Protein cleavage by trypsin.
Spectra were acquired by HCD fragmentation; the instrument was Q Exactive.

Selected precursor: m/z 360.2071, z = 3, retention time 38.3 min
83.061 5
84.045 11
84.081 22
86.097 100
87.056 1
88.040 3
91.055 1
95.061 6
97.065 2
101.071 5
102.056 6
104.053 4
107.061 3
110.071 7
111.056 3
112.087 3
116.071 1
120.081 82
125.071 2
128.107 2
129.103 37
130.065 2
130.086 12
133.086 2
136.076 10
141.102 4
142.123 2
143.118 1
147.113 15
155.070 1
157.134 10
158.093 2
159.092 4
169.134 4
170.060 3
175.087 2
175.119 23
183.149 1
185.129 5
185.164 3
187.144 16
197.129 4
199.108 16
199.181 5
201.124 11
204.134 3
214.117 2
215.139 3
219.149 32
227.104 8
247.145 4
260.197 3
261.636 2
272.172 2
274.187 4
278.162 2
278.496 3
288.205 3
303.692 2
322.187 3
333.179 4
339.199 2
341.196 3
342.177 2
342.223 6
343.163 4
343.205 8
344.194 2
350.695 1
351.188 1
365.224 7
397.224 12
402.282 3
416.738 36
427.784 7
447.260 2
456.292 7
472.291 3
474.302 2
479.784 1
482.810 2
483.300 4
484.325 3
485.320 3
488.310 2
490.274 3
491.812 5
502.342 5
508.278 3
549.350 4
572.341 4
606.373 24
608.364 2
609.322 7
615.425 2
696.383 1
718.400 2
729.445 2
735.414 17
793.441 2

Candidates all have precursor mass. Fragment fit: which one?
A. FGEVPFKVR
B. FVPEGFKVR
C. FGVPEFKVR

Answer B: FVPEGFKVR.

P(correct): 0.99
Marked peaks:
imm. F	120.081
y7^2	416.738
a2	219.149
y5	606.373
y1	175.119
imm. K-NH3	84.081
y6	735.414
imm. E-H2O	84.045
imm. E	102.056
b2	247.145
y4	549.350
y2	274.187
imm. R-NH3	112.087
y3	402.282
b3	344.194
y7^3	278.162
y1-NH3	158.093
y5^2	303.692